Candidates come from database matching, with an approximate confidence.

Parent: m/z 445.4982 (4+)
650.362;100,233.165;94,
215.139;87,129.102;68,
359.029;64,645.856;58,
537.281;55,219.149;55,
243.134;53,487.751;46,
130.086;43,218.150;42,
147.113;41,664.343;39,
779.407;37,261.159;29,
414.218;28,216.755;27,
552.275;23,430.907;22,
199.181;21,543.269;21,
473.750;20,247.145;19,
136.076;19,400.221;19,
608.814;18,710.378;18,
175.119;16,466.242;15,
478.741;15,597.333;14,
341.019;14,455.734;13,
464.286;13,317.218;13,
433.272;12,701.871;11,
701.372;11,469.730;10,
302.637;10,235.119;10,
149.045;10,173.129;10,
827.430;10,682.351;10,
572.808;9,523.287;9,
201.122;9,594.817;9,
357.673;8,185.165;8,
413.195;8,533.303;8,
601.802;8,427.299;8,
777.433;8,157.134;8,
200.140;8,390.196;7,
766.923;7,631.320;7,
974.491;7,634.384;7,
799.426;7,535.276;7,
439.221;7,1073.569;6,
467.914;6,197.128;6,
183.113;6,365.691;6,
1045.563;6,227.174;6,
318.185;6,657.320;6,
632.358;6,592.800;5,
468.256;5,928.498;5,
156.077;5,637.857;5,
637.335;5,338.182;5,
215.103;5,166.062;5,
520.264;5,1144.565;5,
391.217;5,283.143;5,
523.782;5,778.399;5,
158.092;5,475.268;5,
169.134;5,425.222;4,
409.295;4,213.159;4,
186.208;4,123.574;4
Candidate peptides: {"VFIEPHRHEGIFVAK": 0.99}
Molecular formula: C84H127N23O20; Theoretical neutral mass: 1777.9628 Da; Error: +0.5 ppm; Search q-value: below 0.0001; From protein: rRNA 2'-O-methyltransferase fibrillarin (EmuJ_000801600, A0A068YAZ9); Location: 82-96; Protein's organism: Echinococcus multilocularis; Observed mass: 1777.964 Da; Stretches of unproven order: V1-F2, H6-G10
Fragment assignments:
147.113  y1 +K
218.150  y2 +A
317.218  y3 +V
464.286  y4 +F
597.333  y10²⁺
645.856  y11²⁺ +P
430.907  y11³⁺
710.378  y12²⁺ +E
766.923  y13²⁺ +I
247.145  b2 +VF
601.802  b10²⁺
129.102  y1-H2O
130.086  y1-NH3
200.140  y2-H2O
201.122  y2-NH3
701.372  y12-H2O²⁺
701.871  y12-NH3²⁺
592.800  b10-H2O²⁺
219.149  a2
391.217  internal-PHR
520.264  internal-EPHR
657.320  internal-PHRHE

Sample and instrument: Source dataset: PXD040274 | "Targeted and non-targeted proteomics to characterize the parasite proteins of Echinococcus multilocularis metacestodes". Species sampled: Echinococcus multilocularis. Conditions of this sample: material: metacestode vesicle tissue; method: nanoLC C18, Q Exactive, data-dependent label-free. Peptides were generated by digestion with trypsin. Fragmentation mode: HCD.